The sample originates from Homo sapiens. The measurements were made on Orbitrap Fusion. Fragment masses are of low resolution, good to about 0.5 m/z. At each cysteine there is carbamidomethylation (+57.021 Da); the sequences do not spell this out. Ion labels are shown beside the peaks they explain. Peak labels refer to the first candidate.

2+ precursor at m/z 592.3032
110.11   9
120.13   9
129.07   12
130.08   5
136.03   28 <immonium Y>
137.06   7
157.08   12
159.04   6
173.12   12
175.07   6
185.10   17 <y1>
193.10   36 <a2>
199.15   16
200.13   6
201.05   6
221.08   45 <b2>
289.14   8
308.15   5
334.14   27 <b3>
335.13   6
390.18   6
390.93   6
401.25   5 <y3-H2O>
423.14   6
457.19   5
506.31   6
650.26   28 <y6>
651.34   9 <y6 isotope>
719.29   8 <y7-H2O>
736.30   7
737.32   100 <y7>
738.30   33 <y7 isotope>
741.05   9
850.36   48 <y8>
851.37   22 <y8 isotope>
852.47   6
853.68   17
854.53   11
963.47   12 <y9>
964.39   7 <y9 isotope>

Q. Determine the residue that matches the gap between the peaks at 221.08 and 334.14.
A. Measured gap 113.06 versus residue mass 113.08: a match to leucine or isoleucine (L/I).

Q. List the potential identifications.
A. GYLISGSSYAR[Label:13C(6)15N(4)]
Est. probability: 0.99